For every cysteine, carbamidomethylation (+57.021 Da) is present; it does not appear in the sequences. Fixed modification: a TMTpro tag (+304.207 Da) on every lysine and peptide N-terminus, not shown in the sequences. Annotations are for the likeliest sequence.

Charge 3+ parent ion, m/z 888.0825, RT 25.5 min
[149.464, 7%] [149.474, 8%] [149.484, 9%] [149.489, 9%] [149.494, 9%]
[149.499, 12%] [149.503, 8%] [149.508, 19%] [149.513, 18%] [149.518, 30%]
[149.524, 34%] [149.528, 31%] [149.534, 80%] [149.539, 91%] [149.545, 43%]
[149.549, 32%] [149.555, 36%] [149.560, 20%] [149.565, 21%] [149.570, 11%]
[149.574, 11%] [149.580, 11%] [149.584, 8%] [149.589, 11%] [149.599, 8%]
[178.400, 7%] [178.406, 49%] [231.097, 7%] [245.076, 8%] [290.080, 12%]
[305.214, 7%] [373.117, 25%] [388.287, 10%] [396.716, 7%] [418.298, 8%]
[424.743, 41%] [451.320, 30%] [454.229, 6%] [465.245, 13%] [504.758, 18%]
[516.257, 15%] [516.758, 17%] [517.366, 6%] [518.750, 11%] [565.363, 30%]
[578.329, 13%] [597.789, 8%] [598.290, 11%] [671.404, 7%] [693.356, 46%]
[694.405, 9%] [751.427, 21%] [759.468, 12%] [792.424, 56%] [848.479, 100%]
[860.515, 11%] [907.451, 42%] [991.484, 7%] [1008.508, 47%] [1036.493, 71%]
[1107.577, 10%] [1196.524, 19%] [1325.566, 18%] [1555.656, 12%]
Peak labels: y1 +K = 451.320, y2 +N = 565.363, y3 +E = 694.405, y4 +G = 751.427, y5 +P = 848.479, y5^2+ = 424.743, y6 +C = 1008.508, y6^2+ = 504.758, y7 +V = 1107.577, b1 +C = 465.245, b2 +L = 578.329, b3 +D = 693.356, b4 +V = 792.424, b5 +D = 907.451, b6 +E = 1036.493, b7 +C = 1196.524, b8 +E = 1325.566, b10 +TE = 1555.656, y6-NH3 = 991.484, internal ET = 231.097, internal DE = 245.076, internal EC = 290.080, tag ion = 305.214
Interpretation: CLDVDECETEVCPGENK
Est. probability: 0.99
Monoisotopic mass: 2661.2217 Da
Explained intensity: 45%
Protein match: Protein disulfide isomerase CRELD1 (CRELD1, Q96HD1)
Taxon: Homo sapiens

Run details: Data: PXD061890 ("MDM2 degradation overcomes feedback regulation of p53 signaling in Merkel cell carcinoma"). The biological source of the sample is Homo sapiens. The sample was digested using trypsin. Precursors were fragmented using HCD; instrument: Orbitrap Fusion Lumos.